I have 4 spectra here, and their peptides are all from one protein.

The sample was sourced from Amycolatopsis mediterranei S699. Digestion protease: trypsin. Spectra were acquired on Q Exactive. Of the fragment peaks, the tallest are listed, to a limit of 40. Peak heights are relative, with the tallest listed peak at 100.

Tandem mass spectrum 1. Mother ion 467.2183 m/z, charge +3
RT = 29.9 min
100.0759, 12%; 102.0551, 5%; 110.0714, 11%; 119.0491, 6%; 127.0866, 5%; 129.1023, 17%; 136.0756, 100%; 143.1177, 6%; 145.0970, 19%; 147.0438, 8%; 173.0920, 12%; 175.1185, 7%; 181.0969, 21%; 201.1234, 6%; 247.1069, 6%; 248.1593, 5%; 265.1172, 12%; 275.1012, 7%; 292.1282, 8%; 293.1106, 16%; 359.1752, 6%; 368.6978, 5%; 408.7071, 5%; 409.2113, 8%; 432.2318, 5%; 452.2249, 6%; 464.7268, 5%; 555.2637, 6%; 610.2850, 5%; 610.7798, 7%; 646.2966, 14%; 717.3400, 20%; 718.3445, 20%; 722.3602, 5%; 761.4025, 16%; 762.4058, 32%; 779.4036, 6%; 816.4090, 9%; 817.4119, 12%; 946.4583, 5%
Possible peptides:
#1 YQYEVAGHNYR: 99%
Annotated peaks: imm(E) (102.0551), imm(H) (110.0714), imm(Y) (136.0756), y1 (175.1185), YE-CO internal (265.1172), b2-NH3 (275.1012), b2 (292.1282), YE internal (293.1106), y6++ (359.1752), y7++ (408.7071), y3 (452.2249), y6 (717.3400), y7 (816.4090)

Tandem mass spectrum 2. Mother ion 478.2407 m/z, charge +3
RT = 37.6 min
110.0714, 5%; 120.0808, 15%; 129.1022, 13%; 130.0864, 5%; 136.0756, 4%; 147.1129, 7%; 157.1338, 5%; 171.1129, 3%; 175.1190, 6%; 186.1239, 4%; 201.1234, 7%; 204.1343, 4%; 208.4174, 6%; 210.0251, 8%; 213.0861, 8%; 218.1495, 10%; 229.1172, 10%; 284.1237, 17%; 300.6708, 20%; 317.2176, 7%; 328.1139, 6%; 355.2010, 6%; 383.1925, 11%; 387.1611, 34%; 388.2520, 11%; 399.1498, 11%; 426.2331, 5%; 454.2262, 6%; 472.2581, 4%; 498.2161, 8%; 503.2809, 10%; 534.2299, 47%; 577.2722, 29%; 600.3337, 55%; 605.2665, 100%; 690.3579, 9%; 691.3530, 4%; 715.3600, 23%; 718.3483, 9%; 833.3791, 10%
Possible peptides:
#1 RDDFAIDPDAVAK: 99%
Annotated peaks: imm(F) (120.0808), y1-H2O (129.1022), y1-NH3 (130.0864), y1 (147.1129), AV internal (171.1129), y2-NH3 (201.1234), DP internal (213.0861), y2 (218.1495), ID internal (229.1172), PDA internal (284.1237), y6++ (300.6708), y3 (317.2176), DPD internal (328.1139), PDAV internal (383.1925), b3 (387.1611), y4 (388.2520), DPDA internal (399.1498), PDAVA internal (454.2262), y5 (503.2809), b4 (534.2299), a5 (577.2722), y6 (600.3337), b5 (605.2665), a6 (690.3579), y7 (715.3600), b6 (718.3483), b7 (833.3791)

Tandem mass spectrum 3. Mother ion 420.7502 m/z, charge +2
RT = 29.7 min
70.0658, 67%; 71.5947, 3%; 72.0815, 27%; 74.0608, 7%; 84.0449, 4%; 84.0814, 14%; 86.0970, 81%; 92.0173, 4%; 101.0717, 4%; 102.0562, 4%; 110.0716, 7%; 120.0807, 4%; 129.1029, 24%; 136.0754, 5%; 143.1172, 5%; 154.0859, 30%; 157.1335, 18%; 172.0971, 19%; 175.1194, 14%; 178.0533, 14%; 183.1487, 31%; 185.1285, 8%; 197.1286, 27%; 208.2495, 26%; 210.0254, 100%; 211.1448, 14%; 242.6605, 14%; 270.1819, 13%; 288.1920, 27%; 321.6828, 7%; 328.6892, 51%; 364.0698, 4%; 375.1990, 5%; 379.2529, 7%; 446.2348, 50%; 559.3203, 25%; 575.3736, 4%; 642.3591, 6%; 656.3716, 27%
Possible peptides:
#1 LAPLAAER: 99%
Annotated peaks: imm(P) (70.0658), imm(E-H2O) (84.0449), imm(L/I) (86.0970), imm(E) (102.0562), a2 (157.1335), y1 (175.1194), PL-CO internal (183.1487), b2 (185.1285), PL internal (211.1448), y6++ (328.6892), y3 (375.1990), y4 (446.2348), y5 (559.3203), y6 (656.3716)

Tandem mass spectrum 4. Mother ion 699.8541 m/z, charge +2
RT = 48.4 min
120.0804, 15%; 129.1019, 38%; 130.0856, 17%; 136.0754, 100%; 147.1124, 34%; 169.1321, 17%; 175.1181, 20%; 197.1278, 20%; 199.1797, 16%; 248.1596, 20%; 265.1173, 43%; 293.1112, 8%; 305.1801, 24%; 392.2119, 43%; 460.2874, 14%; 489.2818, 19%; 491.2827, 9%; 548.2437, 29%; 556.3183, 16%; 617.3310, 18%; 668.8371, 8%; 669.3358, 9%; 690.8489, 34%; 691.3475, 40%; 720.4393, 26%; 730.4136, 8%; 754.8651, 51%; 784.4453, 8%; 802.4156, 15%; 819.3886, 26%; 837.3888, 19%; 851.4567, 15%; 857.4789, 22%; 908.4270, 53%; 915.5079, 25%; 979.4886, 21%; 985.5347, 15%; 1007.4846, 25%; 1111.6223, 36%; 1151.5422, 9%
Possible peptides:
#1 RFEDAFAAVSGTK: 99%
Annotated peaks: imm(F) (120.0804), y1-H2O (129.1019), y1-NH3 (130.0856), y1 (147.1124), y2 (248.1596), y3 (305.1801), y4 (392.2119), y5 (491.2827), b4 (548.2437), precursor-H2O++ (690.8489), precursor-H2O++ isotope (691.3475), b7 (837.3888), y9 (851.4567), b8 (908.4270), a9 (979.4886), b9 (1007.4846), b11 (1151.5422)

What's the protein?
Aminotransferase (RAM_01055, A0A9R0NQF5).

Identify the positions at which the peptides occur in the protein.
RFEDAFAAVSGTK (33-45), RDDFAIDPDAVAK (100-112), LAPLAAER (136-143), YQYEVAGHNYR (211-221).

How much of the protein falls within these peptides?
Residues covered: 45; residues in the protein: 368; coverage: 12%.